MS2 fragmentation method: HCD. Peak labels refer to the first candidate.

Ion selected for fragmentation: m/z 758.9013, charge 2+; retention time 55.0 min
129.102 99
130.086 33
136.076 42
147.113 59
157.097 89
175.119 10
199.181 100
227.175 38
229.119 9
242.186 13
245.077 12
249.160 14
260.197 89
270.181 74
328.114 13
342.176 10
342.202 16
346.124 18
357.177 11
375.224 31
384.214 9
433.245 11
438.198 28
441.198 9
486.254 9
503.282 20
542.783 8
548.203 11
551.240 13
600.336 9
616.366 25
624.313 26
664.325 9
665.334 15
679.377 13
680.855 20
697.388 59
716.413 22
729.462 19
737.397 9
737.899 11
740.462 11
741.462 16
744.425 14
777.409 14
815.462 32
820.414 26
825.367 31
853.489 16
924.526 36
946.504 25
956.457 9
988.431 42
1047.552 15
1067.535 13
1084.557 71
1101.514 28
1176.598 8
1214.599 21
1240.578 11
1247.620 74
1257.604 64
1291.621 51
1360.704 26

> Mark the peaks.
147.113: y_1 +K; 260.197: y_2 +L; 375.224: y_3 +D; 503.282: y_4 +Q; 600.336: y_5 +P; 697.388: y_6 +P; 853.489: y_7 +R; 924.526: y_8 +A; 1084.557: y_9 +C[Carbamidomethyl]; 542.783: y_9(2+); 1247.620: y_10 +Y; 624.313: y_10(2+); 1360.704: y_11 +L; 680.855: y_11(2+); 157.097: b_1 +[Carbamyl]-L; 270.181: b_2 +L; 433.245: b_3 +Y; 820.414: b_6 +C[Carbamidomethyl]AR; 1257.604: b_10; 130.086: y_1-17; 486.254: y_4-17; 679.377: y_6-18; 1067.535: y_9-17; 1240.578: b_10-17; 129.102: a_1; 242.186: a_2; 229.119: internal DL; 357.177: internal QDL; 438.198: internal PPQD; 551.240: internal YC[Carbamidomethyl]AR; 136.076: immonium Y

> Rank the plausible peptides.
1) [Carbamyl]-LLYC[Carbamidomethyl]ARPPQDLK (99%)

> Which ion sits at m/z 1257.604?
It is b_10 at m/z 1257.604: the first 10 residues (LLYCARPPQD), charge 1+.

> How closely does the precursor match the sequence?
The calculated value is m/z 758.9007, and the resulting error is +0.8 ppm.

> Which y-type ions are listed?
y1, y2, y3, y4, y5, y6, y7, y8, y9, y10 and y11.